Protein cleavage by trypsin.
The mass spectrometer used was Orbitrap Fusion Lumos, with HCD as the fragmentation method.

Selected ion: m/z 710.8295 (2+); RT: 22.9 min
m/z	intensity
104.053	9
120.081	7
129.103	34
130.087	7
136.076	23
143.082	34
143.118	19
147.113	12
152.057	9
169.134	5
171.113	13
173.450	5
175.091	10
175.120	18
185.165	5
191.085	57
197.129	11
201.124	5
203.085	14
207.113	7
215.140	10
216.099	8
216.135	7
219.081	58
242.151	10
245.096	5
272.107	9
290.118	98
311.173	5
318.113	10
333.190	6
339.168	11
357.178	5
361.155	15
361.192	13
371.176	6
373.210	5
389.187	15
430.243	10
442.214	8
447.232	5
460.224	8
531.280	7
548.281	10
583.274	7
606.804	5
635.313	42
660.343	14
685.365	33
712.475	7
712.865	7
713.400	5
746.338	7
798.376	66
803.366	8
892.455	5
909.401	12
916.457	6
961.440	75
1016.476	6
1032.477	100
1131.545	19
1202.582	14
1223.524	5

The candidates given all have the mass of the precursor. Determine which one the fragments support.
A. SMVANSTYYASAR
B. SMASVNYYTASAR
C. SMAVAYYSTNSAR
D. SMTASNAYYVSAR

Option C: SMAVAYYSTNSAR. The b and y ions that match come to 6 for A, 6 for B, 14 for C and 4 for D.

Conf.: very high, 99%
Fragment annotation: 104.053 [imm M], 136.076 [imm Y], 143.118 [int(AV-CO)], 171.113 [int(AV)], 175.091 [int(MA-CO)], 175.120 [y1], 191.085 [a2], 203.085 [int(MA)], 216.099 [int(TN)], 219.081 [b2], 242.151 [int(AVA)], 272.107 [b3-H2O], 290.118 [b3], 333.190 [y3], 361.192 [a4], 371.176 [b4-H2O], 389.187 [b4], 442.214 [b5-H2O], 447.232 [y4], 460.224 [b5], 548.281 [y5], 635.313 [y6], 798.376 [y7], 961.440 [y8], 1032.477 [y9], 1131.545 [y10], 1202.582 [y11]